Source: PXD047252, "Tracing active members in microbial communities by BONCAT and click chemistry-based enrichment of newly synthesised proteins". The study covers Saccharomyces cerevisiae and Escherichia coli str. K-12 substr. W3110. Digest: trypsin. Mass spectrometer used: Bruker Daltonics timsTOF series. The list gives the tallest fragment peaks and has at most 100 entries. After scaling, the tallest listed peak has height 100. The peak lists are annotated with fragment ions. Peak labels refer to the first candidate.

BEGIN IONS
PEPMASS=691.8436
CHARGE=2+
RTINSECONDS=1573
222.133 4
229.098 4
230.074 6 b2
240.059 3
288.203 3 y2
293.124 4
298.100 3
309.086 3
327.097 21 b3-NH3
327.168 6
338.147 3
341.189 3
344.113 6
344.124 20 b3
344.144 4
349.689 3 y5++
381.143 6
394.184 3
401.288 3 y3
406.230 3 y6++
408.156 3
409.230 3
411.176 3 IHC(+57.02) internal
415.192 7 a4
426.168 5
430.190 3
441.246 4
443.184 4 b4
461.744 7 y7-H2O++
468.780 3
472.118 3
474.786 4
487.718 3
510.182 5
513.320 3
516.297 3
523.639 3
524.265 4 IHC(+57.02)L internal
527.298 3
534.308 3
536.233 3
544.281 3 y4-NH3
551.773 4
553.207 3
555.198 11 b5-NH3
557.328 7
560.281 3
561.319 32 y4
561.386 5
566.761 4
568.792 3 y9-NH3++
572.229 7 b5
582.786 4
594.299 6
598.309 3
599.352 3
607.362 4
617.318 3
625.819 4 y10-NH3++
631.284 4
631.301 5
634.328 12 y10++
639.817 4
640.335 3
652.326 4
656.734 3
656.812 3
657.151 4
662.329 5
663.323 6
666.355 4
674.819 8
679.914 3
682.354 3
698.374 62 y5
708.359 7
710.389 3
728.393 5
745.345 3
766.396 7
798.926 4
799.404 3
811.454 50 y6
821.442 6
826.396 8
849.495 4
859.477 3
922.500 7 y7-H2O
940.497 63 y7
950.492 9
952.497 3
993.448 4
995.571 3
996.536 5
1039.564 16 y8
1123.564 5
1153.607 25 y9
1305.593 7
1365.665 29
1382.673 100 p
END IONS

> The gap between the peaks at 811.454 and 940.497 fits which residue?
The gap is 129.043, which matches glutamate (E), residue mass 129.043.

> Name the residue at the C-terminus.
Residue: arginine (R).

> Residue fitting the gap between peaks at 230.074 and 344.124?
The two peaks differ by 114.050; this matches asparagine (N), residue mass 114.043.

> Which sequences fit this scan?
DNNVEIHC(+57.02)LIR, confident, 99%

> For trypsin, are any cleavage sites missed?
No missed cleavages.